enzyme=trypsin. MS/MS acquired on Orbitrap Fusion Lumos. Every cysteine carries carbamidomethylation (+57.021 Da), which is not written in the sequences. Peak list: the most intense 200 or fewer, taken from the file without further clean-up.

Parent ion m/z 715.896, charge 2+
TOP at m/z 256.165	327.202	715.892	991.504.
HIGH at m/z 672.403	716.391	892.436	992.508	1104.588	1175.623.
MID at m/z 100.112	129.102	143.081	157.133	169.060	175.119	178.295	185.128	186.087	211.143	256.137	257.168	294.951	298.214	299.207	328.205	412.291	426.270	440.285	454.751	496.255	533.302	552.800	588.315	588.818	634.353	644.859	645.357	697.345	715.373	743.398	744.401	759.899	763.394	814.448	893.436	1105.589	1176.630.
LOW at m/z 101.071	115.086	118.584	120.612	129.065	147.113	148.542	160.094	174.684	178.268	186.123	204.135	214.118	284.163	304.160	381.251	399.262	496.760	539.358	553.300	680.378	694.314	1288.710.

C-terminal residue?
The residue is arginine (R).

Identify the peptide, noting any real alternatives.
AAIAIVEETTKER - confident, 99%

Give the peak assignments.
115.09 a2, 143.08 b2, 157.13 int AI-CO, 175.12 y1, 185.13 int AI, 256.17 b3, 257.17 b3 iso1, 298.21 int IAI, 299.21 a4, 304.16 y2, 327.20 b4, 328.21 b4 iso1, 412.29 a5, 440.29 b5, 496.26 y8^2+, 496.76 y8^2+ iso1, 533.30 y4, 539.36 b6, 552.80 y9^2+, 553.30 y9^2+ iso1, 588.32 y10^2+, 588.82 y10^2+ iso1, 634.35 y5, 644.86 y11^2+, 645.36 y11^2+ iso1, 680.38 y12^2+, 715.89 p^2+, 716.39 p^2+ iso1, 763.39 y6, 892.44 y7, 893.44 y7 iso1, 991.50 y8, 992.51 y8 iso1, 1104.59 y9, 1105.59 y9 iso1, 1175.62 y10, 1176.63 y10 iso1, 1288.71 y11

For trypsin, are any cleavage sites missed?
Cleavage did not occur after K11; the total is 1.

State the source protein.
LOW QUALITY PROTEIN: E3 SUMO-protein ligase RanBP2 (ranbp2.S, A0A8J0UNV9), residues 2284 to 2296 (shared; other genes: 1).

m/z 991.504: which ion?
m/z 991.504 is identified as y8, representing the last 8 residues (VEETTKER), charge 1+.

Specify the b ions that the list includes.
b2, b3, b4, b5 and b6.